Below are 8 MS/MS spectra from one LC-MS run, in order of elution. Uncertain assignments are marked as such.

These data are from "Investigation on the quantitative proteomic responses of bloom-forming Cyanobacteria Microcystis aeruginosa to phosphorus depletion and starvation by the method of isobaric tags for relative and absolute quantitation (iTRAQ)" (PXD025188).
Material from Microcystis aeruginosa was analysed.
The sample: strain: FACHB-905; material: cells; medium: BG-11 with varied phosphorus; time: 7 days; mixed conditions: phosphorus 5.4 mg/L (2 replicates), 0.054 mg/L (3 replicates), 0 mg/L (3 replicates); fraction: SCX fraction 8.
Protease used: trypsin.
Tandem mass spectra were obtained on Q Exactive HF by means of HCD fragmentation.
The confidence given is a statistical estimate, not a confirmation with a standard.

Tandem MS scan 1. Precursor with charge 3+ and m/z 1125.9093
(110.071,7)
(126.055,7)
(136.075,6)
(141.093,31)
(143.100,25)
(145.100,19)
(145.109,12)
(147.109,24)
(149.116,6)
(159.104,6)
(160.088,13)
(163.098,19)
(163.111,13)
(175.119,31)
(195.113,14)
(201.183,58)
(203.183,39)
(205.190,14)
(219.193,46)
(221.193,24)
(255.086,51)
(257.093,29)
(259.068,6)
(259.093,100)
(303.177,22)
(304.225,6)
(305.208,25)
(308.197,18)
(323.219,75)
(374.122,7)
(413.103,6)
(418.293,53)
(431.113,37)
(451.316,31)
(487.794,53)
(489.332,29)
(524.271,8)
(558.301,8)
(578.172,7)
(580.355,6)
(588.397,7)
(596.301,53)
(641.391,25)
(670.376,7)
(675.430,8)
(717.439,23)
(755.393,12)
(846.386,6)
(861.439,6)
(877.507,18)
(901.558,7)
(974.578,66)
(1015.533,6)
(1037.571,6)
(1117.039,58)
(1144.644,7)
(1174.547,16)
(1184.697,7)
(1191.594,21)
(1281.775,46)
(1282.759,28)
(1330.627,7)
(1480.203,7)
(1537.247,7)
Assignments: 175.119 is y1, 303.177 is y2, 558.301 is y5, 1191.594 is y10, 596.301 is y10++, 846.386 is y16++, 1117.039 is y23++, 418.293 is b1, 489.332 is b2, 588.397 is b3, 717.439 is b4, 901.558 is b6, 1174.547 is y10-NH3, 136.075 is immonium Y, 305.208 is intact tag
Best match: (itraq8)-LAVELAQNGASAVVGPSGGSDGWAYRPSAQR
Assignment confidence: probable, 90%

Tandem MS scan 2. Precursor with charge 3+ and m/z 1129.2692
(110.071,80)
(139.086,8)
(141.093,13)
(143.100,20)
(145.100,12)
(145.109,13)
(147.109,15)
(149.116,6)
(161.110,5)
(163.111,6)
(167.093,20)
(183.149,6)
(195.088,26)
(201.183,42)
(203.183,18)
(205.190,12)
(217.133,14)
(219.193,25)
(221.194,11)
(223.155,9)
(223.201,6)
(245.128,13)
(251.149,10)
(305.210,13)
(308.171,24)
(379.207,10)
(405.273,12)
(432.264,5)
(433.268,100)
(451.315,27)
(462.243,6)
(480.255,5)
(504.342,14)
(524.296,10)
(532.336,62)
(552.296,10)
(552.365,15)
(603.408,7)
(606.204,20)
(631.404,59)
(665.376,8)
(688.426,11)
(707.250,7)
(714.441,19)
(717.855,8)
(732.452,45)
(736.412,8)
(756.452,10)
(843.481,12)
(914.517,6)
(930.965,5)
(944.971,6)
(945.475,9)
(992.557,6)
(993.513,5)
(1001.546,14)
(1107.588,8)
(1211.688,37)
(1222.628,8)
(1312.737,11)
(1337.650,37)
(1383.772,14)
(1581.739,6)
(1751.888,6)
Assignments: 451.315 is y1, 552.365 is y2, 756.452 is y4, 843.481 is y5, 914.517 is y6, 1001.546 is y7, 1211.688 is y9, 1312.737 is y10, 1383.772 is y11, 433.268 is b1, 532.336 is b2, 631.404 is b3, 732.452 is b4, 992.557 is b6, 1107.588 is b7, 1222.628 is b8, 1337.650 is b9, 1581.739 is b11, 1751.888 is b13, 944.971 is b14++, 714.441 is b4-H2O, 405.273 is a1, 504.342 is a2, 603.408 is a3, 167.093 is internal GH-CO, 195.088 is internal GH, 217.133 is internal PF-CO, 223.155 is internal HL-CO, 245.128 is internal PF, 251.149 is internal HL, 308.171 is internal IGH, 379.207 is internal GHLA, 606.204 is internal PYN(deam)DD, 665.376 is internal PFIGHL, 110.071 is immonium H, 305.210 is intact tag, 945.475 is b14++ M+1
Best match: (itraq8)-QVVTPYN(deam)DDPFIGHLATPISASGFTK(itraq8) isolated at M+1
Assignment confidence: probable, 90%

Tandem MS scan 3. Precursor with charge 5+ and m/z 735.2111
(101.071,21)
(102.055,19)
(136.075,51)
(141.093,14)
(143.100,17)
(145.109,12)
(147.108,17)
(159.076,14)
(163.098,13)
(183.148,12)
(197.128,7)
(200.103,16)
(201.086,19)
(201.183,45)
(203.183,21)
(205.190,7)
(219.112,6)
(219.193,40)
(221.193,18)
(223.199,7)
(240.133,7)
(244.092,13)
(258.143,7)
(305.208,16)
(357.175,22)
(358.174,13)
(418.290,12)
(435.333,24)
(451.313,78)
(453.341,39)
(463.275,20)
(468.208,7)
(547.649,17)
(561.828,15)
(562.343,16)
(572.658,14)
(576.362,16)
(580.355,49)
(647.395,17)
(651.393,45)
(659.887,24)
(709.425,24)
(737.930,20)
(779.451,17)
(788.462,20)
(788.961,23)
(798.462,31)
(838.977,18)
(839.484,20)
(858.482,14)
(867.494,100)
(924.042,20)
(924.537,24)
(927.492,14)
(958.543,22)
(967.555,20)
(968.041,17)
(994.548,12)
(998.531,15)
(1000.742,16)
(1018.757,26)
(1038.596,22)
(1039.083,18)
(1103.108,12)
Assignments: 451.313 is y1, 580.355 is y2, 651.393 is y3, 798.462 is y4, 927.492 is y5, 998.531 is y6, 463.275 is b2, 576.362 is b3, 647.395 is b4, 867.494 is b6, 561.828 is b8++, 659.887 is b10++, 709.425 is b11++, 737.930 is b12++, 788.462 is b13++, 838.977 is b14++, 924.042 is b16++, 967.555 is b17++, 1038.596 is b19++, 562.343 is y2-H2O, 779.451 is b13-H2O++, 858.482 is b15-H2O++, 958.543 is b17-H2O++, 994.548 is b18-NH3++, 839.484 is a6, 159.076 is internal GT, 197.128 is internal PV, 200.103 is internal AQ, 201.086 is internal AE, 219.112 is internal FA, 240.133 is internal VGT-H2O, 244.092 is internal QD, 258.143 is internal VGT, 357.175 is internal LQD, 101.071 is immonium Q, 102.055 is immonium E, 136.075 is immonium Y, 305.208 is intact tag, 788.961 is b13++ M+1, 924.537 is b16++ M+1
Best match: (itraq8)-SAIAYGVRPVVGTTGLSAAQLQDLAEFAEK(itraq8) isolated at M+1
Assignment confidence: favoured, 75%
Other possibilities: (itraq8)-SAIAYGVRPVVGTTGLSAAQ(deam)LQDLAEFAEK(itraq8), outside chance, 20%
Either deamidation, or the instrument picked a heavier isotope.

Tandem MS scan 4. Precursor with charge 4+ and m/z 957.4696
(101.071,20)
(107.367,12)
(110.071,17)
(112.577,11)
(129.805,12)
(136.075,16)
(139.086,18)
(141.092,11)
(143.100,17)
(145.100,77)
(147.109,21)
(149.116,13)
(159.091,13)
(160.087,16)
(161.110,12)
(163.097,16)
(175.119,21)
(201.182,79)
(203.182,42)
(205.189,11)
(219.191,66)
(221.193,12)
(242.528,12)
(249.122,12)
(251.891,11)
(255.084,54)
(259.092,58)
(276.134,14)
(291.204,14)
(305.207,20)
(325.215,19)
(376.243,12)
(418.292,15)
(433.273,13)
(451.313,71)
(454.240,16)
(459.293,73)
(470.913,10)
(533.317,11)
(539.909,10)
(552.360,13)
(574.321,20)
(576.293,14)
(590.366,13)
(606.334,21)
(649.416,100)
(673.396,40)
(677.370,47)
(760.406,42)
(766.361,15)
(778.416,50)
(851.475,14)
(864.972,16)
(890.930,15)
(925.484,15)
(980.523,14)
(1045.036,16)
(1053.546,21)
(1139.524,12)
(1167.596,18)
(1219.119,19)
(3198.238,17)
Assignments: 451.313 is y1, 552.360 is y2, 649.416 is y3, 851.475 is y5, 606.334 is b3, 677.370 is b4, 778.416 is b5, 925.484 is b6, 1053.546 is b7, 760.406 is b5-H2O, 101.071 is immonium Q, 110.071 is immonium H, 136.075 is immonium Y, 305.207 is intact tag
Best match: (itraq8)-TAEATFQNLDSSEISLTDVSHYFDSDPTK(itraq8)
Assignment confidence: probable, 90%

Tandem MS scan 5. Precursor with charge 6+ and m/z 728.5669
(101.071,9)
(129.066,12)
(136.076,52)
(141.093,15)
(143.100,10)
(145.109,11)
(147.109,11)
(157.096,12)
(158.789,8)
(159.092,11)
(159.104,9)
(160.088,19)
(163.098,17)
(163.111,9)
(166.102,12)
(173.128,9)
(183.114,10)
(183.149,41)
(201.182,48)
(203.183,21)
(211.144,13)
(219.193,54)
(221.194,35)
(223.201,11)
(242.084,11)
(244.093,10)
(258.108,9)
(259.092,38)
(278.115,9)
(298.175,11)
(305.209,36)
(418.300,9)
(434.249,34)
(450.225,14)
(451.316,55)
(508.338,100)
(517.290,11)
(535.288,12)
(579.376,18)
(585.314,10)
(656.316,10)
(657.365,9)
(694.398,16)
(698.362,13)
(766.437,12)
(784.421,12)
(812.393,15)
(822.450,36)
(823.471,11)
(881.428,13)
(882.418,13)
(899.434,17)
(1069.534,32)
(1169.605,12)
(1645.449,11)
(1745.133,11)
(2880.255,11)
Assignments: 451.316 is y1, 508.338 is y2, 579.376 is y3, 694.398 is y4, 822.450 is y6, 434.249 is b1, 535.288 is b2, 698.362 is b3, 812.393 is b4, 899.434 is b5, 1069.534 is b7, 517.290 is b2-H2O, 881.428 is b5-H2O, 882.418 is b5-NH3, 244.093 is internal GAD, 258.108 is internal ADA, 298.175 is internal PIS, 101.071 is immonium Q, 136.076 is immonium Y, 305.209 is intact tag
Best match: (itraq8)-ETYNSLGVPISSTVQAIQAM(ox)K(itraq8)EVTASLVGADAGK(itraq8) isolated at M+2
Assignment confidence: favoured, 80%
Other possibilities: (itraq8)-ETYNSLGVPISSTVQ(deam)AIQAM(ox)K(itraq8)EVTASLVGADAGK(itraq8) isolated at M+1, outside chance, 5%; (itraq8)-ETYNSLGVPISSTVQAIQ(deam)AM(ox)K(itraq8)EVTASLVGADAGK(itraq8) isolated at M+1, outside chance, 5%
Either deamidation, or the instrument picked a heavier isotope.

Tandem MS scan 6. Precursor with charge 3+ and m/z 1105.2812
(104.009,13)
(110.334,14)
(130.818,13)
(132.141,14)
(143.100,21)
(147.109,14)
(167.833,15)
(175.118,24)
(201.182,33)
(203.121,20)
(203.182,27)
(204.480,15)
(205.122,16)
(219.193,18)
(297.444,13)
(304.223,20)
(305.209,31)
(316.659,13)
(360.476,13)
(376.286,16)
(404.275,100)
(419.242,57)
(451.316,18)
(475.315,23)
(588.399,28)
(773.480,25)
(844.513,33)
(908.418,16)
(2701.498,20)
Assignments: 175.118 is y1, 419.242 is y3, 404.275 is b1, 475.315 is b2, 588.399 is b3, 773.480 is b5, 844.513 is b6, 376.286 is a1, 305.209 is intact tag
Best match: (itraq8)-VALANAPGTGVADDK(itraq8)VIYAFVPDMIR isolated at M+2
Assignment confidence: probable, 90%

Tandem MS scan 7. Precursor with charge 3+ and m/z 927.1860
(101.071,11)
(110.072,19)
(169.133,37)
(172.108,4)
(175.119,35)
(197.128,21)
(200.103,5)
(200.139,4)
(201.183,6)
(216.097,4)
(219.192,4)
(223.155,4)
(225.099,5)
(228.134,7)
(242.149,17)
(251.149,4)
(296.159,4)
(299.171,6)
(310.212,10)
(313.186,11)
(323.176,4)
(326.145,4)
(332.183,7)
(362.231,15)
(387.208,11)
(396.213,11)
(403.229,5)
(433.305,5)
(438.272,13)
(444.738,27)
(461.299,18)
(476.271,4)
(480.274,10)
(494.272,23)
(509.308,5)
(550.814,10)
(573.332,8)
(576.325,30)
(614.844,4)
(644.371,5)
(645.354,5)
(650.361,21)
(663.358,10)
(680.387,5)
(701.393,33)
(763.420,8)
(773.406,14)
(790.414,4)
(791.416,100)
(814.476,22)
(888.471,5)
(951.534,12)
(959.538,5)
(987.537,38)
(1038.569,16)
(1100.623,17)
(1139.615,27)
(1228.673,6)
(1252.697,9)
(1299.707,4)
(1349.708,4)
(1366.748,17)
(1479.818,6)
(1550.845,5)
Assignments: 175.119 is y1, 403.229 is y3, 573.332 is y5, 644.371 is y6, 701.393 is y7, 814.476 is y8, 951.534 is y9, 476.271 is y9++, 1038.569 is y10, 1139.615 is y11, 1252.697 is y12, 1366.748 is y13, 1479.818 is y14, 1550.845 is y15, 362.231 is b1, 461.299 is b2, 576.325 is b3, 663.358 is b4, 791.416 is b5, 888.471 is b6, 987.537 is b7, 1100.623 is b8, 1228.673 is b9, 1299.707 is b10, 1349.708 is y13-NH3, 645.354 is b4-H2O, 773.406 is b5-H2O, 433.305 is a2, 763.420 is a5, 959.538 is a7, 169.133 is internal PV-CO, 172.108 is internal QA-CO, 197.128 is internal PV, 200.103 is internal QA, 200.139 is internal IN-CO, 216.097 is internal SQ, 223.155 is internal HL-CO, 225.099 is internal SH, 228.134 is internal IN, 242.149 is internal LQ, 251.149 is internal HL, 299.171 is internal AIN, 310.212 is internal PVL, 313.186 is internal LQA, 326.145 is internal TSH, 438.272 is internal QPVL, 509.308 is internal PVLQA, 101.071 is immonium Q, 110.072 is immonium H
Best match: (itraq8)-GVDSQPVLQAINITSHLGAGILDR isolated at M+1
Assignment confidence: secure, 99%

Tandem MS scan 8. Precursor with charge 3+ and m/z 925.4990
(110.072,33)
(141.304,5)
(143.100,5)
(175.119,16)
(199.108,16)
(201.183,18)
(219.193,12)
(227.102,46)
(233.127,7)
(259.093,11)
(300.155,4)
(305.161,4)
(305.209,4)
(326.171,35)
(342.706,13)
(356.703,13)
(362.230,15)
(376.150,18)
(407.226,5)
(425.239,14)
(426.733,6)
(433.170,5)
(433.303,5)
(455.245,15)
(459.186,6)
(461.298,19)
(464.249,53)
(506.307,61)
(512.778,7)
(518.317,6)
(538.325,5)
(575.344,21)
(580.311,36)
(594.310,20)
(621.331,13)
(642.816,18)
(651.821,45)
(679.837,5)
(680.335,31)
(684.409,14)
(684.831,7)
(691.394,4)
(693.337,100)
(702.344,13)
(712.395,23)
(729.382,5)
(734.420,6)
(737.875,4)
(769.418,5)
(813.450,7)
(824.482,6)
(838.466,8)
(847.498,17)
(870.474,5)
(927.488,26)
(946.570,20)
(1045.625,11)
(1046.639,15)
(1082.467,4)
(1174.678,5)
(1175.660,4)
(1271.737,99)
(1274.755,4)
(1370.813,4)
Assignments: 175.119 is y1, 506.307 is y4, 621.331 is y5, 734.420 is y6, 847.498 is y7, 946.570 is y8, 1045.625 is y9, 1174.678 is y10, 1271.737 is y11, 1370.813 is y12, 362.230 is b1, 461.298 is b2, 518.317 is b3, 575.344 is b4, 712.395 is b5, 356.703 is b5++, 813.450 is b6, 407.226 is b6++, 870.474 is b7, 927.488 is b8, 464.249 is b8++, 512.778 is b9++, 594.310 is b10++, 651.821 is b11++, 702.344 is b12++, 305.161 is y2-NH3, 426.733 is b7-H2O++, 455.245 is b8-H2O++, 642.816 is b11-H2O++, 693.337 is b12-H2O++, 433.303 is a2, 684.409 is a5, 199.108 is internal PE-CO, 227.102 is internal PE, 300.155 is internal LDA, 326.171 is internal VPE, 376.150 is internal PYD, 425.239 is internal VPEV, 433.170 is internal GPYD, 538.325 is internal PEVVI, 110.072 is immonium H, 305.209 is intact tag
Best match: (itraq8)-GVGGHTGGPYDTVPEVVILDALFR isolated at M+1
Assignment confidence: secure, 99%